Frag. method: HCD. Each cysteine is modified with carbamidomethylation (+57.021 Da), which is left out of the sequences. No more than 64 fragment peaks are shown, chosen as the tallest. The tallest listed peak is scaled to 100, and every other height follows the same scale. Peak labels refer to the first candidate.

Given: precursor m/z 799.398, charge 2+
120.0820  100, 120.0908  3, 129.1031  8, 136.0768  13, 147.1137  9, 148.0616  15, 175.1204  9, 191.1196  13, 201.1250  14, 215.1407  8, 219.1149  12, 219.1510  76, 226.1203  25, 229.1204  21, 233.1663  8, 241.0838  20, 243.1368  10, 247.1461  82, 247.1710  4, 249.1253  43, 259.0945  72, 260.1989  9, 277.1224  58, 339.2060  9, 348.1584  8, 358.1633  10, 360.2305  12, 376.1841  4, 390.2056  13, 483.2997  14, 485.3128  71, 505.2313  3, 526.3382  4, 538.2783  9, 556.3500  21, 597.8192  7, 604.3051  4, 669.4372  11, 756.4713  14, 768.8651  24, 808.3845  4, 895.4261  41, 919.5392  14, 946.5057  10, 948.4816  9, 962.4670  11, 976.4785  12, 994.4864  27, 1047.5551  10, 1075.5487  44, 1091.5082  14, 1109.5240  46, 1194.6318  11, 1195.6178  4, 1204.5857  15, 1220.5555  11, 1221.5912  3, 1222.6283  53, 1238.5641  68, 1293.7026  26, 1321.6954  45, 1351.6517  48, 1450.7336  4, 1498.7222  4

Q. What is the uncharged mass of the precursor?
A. 1596.781 Da, where the mass equals 2 times (m/z − 1.00728).

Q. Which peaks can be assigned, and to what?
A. imm F (120.0820), y1 (148.0616), internal VE-CO (201.1250), internal IE-CO (215.1407), a2 (219.1510), internal VE (229.1204), internal IE (243.1368), b2 (247.1461), internal EF-CO (249.1253), y2-H2O (259.0945), internal EF (277.1224), y3-H2O (358.1633), b3 (360.2305), internal FIE (390.2056), y4-H2O (505.2313), b9++ (538.2783), b5 (604.3051), y6 (808.3845), y7 (895.4261), b8 (946.5057), y8-H2O (976.4785), y8 (994.4864), a9 (1047.5551), b9 (1075.5487), y9-H2O (1091.5082), y9 (1109.5240), a10 (1194.6318), y10-H2O (1220.5555), b10 (1222.6283), y10 (1238.5641), a11 (1293.7026), b11 (1321.6954), y11 (1351.6517), b12 (1450.7336), y12 (1498.7222)

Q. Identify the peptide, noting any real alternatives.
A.
1. VFIEDVSREFVEE: 0.99

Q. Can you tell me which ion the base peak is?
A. That's imm F at m/z 120.0820, in other words the immonium ion of phenylalanine.

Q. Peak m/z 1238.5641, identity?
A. The m/z 1238.5641 peak is y10, meaning the last 10 residues (EDVSREFVEE), charge 1+.

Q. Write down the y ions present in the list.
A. y1, y6, y7, y8, y9, y10, y11 and y12.

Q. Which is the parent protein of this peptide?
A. Argininosuccinate synthase (ASS1, P00966), residues 59 to 71.